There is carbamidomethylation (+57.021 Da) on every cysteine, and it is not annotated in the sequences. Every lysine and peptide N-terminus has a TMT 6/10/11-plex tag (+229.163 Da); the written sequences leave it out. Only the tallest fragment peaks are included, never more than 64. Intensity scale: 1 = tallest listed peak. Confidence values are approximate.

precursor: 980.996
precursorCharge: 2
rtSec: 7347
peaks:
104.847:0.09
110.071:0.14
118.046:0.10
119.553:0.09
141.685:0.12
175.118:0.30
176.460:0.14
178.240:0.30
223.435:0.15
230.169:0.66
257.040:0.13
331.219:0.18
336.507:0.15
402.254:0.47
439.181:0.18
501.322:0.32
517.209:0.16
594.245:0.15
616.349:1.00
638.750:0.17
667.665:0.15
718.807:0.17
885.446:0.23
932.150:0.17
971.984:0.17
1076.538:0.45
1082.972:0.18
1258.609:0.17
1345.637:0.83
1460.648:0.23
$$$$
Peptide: TAVDGPDLEMLTGQER (0.90)
Explained intensity: 65% | Cleavages seen: 7 of 15 | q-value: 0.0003 | Neutral mass: 1959.977 Da | Order taken from the database: G5-D7, L8-M10, L11-E15
What each peak is:
y(1) 175.118
y(9) 1076.538
y(12) 1345.637
y(13) 1460.648
b(1) 331.219
b(2) 402.254
b(3) 501.322
b(4) 616.349
b(7) 885.446
b(10) 1258.609
precursor-H2O^2 971.984
whole tag 230.169

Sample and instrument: Sample species: Felis catus. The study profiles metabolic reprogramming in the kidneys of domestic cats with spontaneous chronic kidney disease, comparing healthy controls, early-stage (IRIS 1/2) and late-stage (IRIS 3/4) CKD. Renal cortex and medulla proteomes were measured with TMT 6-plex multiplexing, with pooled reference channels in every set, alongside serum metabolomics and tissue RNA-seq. Digestion protease: trypsin. Tandem mass spectra were obtained on Orbitrap Fusion Lumos.